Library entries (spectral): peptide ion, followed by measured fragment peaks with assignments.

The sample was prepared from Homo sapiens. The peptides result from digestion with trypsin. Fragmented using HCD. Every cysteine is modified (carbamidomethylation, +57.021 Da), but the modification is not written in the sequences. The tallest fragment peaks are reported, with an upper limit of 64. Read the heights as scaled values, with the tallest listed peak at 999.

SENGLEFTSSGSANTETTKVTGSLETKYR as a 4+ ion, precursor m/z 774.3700
120.081, 434 imm(F)
129.102, 495
136.076, 130 imm(Y)
161.092, 150
171.077, 122
172.072, 232 int NG
176.107, 102
189.087, 618 a2
214.101, 141
217.082, 568 b2
221.128, 251 int FT-CO
231.113, 101 int FT-H2O
242.095, 142
243.134, 102 int LE
249.123, 316 int FT
285.156, 319 int NGL
329.110, 130
388.147, 326 b4
414.198, 234 int ENGL
456.208, 107
473.236, 354 a5
501.229, 247 b5
572.308, 211
610.322, 137
630.273, 107 b6
653.855, 113
654.358, 130
681.688, 129 y19³⁺
697.374, 95
705.354, 250
710.694, 281 y20³⁺
721.692, 96
722.352, 111
733.702, 267
739.703, 258 y21³⁺
740.038, 556 y21³⁺ iso1
742.911, 129
761.382, 227
765.397, 112
766.388, 107
768.045, 135
770.119, 115 prec-NH3⁴⁺
806.929, 277 y14²⁺
847.751, 133
857.458, 554 y15²⁺
859.419, 240
859.932, 129
865.420, 110 y24³⁺
914.481, 438 y16²⁺
949.993, 287 y17²⁺
950.495, 559 y17²⁺ iso1
954.654, 130
993.514, 504 y18²⁺
1018.009, 119
1022.022, 916 y19²⁺
1054.549, 283 y9
1056.532, 97 y20-H2O²⁺
1065.536, 818 y20²⁺
1109.056, 999 y21²⁺
1151.060, 100 y22-NH3²⁺
1159.573, 464 y22²⁺
1160.083, 722 y22²⁺ iso1
1178.605, 136
1233.104, 108 y23²⁺
Confidence in the match: fairly confident, 90%

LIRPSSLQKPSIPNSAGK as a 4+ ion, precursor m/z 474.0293
101.071, 98 imm(Q)
120.081, 313
129.102, 999 y1-H2O
130.086, 217 y1-NH3
131.118, 112
136.076, 223
147.113, 420 y1
155.118, 129
157.134, 127
167.081, 133 int PS-H2O
173.128, 94
175.119, 170
185.092, 216 int PS
185.164, 102
186.123, 92 y2-H2O
187.107, 104 y2-NH3
199.180, 799 a2
203.121, 115
204.134, 352 y2
212.102, 208 int PN
227.175, 315 b2
239.150, 138
240.134, 222
242.150, 101 int LQ
260.197, 246
275.171, 178 y3
278.640, 156 y6-NH3²⁺
280.166, 131 int PSI-H2O
287.153, 785 y6²⁺
298.176, 92 int PSI
299.135, 106 int PNS
310.212, 130
361.244, 95
362.203, 422 y4
383.276, 211 b3
426.270, 129 int KPSI
456.318, 281
459.221, 163 y5-NH3
476.243, 517 y5
556.264, 136
573.298, 971 y6
589.350, 122
590.360, 185
595.357, 120 b11-H2O²⁺
595.856, 175 b11-H2O²⁺ iso1
604.364, 228 b11²⁺
607.275, 214
636.382, 98 b6-H2O
646.904, 178
654.394, 342 b6
669.362, 94 y7-NH3
704.375, 357
716.318, 196
720.358, 515
739.485, 95 a7
763.420, 103
767.477, 203 b7
782.454, 121
833.442, 262
867.541, 121 a8
870.465, 281 y9
895.535, 536 b8
912.560, 412
1023.631, 141 b9
Confidence in the match: confident, 99%

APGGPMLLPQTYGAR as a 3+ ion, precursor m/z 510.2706
115.087, 65
129.055, 23
136.076, 46 imm(Y)
141.102, 28 a2
175.119, 31 y1
186.088, 41
198.124, 37 a3
226.119, 194 b3
233.166, 26
244.167, 21
261.160, 21
283.141, 24 b4
303.179, 140 y3
309.157, 30 int PGGP
311.261, 31
312.664, 27
327.166, 33 int PQT
364.199, 28
369.205, 23
379.185, 48
380.197, 24 b5
387.699, 303 y7-H2O²⁺
388.194, 242 y7-NH3²⁺
396.704, 999 y7²⁺
416.760, 94
435.238, 21
440.197, 77 int PGGPM
453.248, 45 y8²⁺
457.226, 21
466.243, 226 y4
498.591, 50
504.265, 35 prec-H2O³⁺
512.236, 22
525.288, 49
526.303, 32
532.288, 20
553.281, 145 int PGGPML
565.338, 43
567.289, 529 y5
569.305, 29
596.323, 93 a7
606.301, 30
624.319, 757 b7
650.858, 24
651.357, 32
666.366, 90
677.337, 38 y6-H2O
678.323, 63 y6-NH3
695.348, 160 y6
707.885, 31
708.382, 41
709.409, 117 a8
712.407, 23
719.391, 55 b8-H2O
734.427, 21
737.403, 587 b8
757.367, 57
774.391, 175 y7-H2O
775.385, 100
792.402, 693 y7
832.521, 32
833.494, 31
834.479, 29
962.516, 43 b10
Confidence in the match: confident, 99%

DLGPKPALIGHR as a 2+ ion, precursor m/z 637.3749
110.072, 14 imm(H)
120.081, 66
127.087, 47 int GP-CO
129.103, 164
147.113, 24
155.082, 78 int GP
175.119, 210 y1
185.129, 25 int AL
201.123, 109 a2
226.155, 304 int PK
229.119, 57 b2
235.109, 15
242.150, 14
263.104, 25
265.167, 26
272.172, 64
283.177, 181 int GPK
286.141, 30 b3
296.160, 27 b6-NH3²⁺
312.179, 25 y2
369.199, 79 y3
378.128, 44
382.233, 42 y7²⁺
406.247, 14
439.747, 33
482.285, 48 y4
493.282, 23 b5-H2O
494.807, 114 y9²⁺
511.288, 24 b5
523.318, 338 y10²⁺
564.354, 23
571.351, 23 y11-NH3²⁺
579.860, 512 y11²⁺
584.856, 13
593.352, 43
595.371, 43 y5
597.862, 24
607.359, 35
619.857, 23
623.152, 30
623.317, 22
628.368, 88 prec-H2O²⁺
628.865, 246 prec-NH3²⁺
630.496, 13
660.339, 14
666.409, 41 y6
677.436, 25
723.336, 14
724.341, 40
725.337, 40
745.448, 15
746.433, 32 y7-NH3
763.457, 999 y7
789.367, 28
824.400, 15
845.385, 33
846.387, 77
878.484, 100
891.555, 46 y8
956.437, 13
957.424, 27
988.605, 72 y9
1045.626, 70 y10
1099.625, 68 b11
Confidence in the match: confident, 99%

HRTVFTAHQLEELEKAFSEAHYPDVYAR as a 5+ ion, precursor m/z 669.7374
110.072, 418 imm(H)
120.081, 509 imm(F)
129.103, 127
136.076, 190 imm(Y)
187.145, 644
204.135, 78
215.139, 160
332.195, 81
360.690, 216 y6²⁺
402.126, 42
433.242, 113
442.221, 113 y7²⁺
461.755, 83
475.755, 71 b8²⁺
508.291, 212 y4
524.225, 86
533.225, 42
539.781, 183 b9²⁺
546.268, 83 y9²⁺
562.288, 76
596.831, 43
609.316, 79
609.558, 138
616.315, 188
616.563, 222
623.316, 76 y5
631.335, 74
649.317, 450
650.083, 44
654.306, 42 y11²⁺
657.331, 140
660.847, 84 b11²⁺
661.351, 95 b11²⁺ iso1
666.332, 71 prec-NH3⁵⁺
666.532, 73 prec-NH3⁵⁺ iso1
680.362, 70
685.283, 68
720.369, 999 y6
725.365, 236 b12²⁺
727.840, 137 y12²⁺
746.390, 85
752.049, 43 b19³⁺
763.359, 119 y13²⁺
763.865, 144 y13²⁺ iso1
766.396, 75
775.730, 129 b20³⁺
781.905, 170 b13²⁺
796.387, 620
812.753, 92
813.438, 185 b7
821.416, 74 b21³⁺
821.750, 180 b21³⁺ iso1
827.407, 70 y14²⁺
846.430, 267 b14²⁺
851.326, 111
883.430, 213 y7
888.384, 113
943.457, 285
950.512, 67
1044.504, 95
1047.447, 92
1065.451, 78
1141.539, 83
1163.583, 99
Confidence in the match: confident, 99%